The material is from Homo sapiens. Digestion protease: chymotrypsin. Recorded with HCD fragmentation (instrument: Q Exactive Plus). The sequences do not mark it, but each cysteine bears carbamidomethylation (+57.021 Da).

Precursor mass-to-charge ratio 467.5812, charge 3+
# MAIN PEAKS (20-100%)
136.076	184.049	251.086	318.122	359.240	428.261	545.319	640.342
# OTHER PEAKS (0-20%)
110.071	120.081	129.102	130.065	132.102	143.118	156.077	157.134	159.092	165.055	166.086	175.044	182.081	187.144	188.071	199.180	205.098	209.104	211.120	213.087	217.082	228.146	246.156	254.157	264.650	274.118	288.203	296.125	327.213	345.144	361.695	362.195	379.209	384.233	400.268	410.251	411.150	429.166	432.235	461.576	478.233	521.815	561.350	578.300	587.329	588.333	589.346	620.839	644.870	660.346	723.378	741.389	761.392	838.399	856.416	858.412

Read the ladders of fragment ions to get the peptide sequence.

Precursor m/z = 467.5812, charge = 3+, neutral mass = 1399.722 Da.

y ions in order from the C-terminus, measured from water plus a proton (19.018):
y1 132.102: +113.084 = L/I
y2 288.203: +156.101 = R
y3 359.240: +71.037 = A
y4 545.319: +186.079 = W
y5 660.346: +115.027 = D
y6 761.392: +101.046 = T
Taking the last y ion from MH+ leaves 639.34 = an unassigned stretch

b ladder, starting at 1.007 for a proton, read from the N-terminus:
b2 228.146: +227.139 = a mass that would fit A + R, or L/I + N, or Q + V
b3 327.213: +99.067 = V
b4 428.261: +101.048 = T
b6 640.342: +212.081 = a mass that would fit D + P
b7 741.389: +101.047 = T
b8 856.416: +115.027 = D

Reading, N- to C-terminus: [227.139 Da]VT[212.081 Da]TDWARL (unresolved stretches are given as masses). I and L are not distinguished.

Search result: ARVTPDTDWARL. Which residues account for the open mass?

227.139 Da is AR, whose residues add up to 227.138.
212.081 Da is PD, whose residues add up to 212.080.
Total: 1399.721 Da calculated, 1399.722 Da from the precursor.

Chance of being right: 99%
Explained peaks: 132.10: y1, 159.09: W immonium, 211.12: b2-NH3, 228.15: b2, 254.16: b5-H2O²⁺, 264.65: y4-NH3²⁺, 288.20: y2, 327.21: b3, 359.24: y3, 362.20: b7-H2O²⁺, 400.27: a4, 410.25: b4-H2O, 428.26: b4, 461.58: prec-H2O³⁺, 478.23: y8-H2O²⁺, 545.32: y4, 640.34: b6, 660.35: y5, 723.38: b7-H2O, 741.39: b7, 761.39: y6, 838.40: b8-H2O, 856.42: b8, 858.41: y7-H2O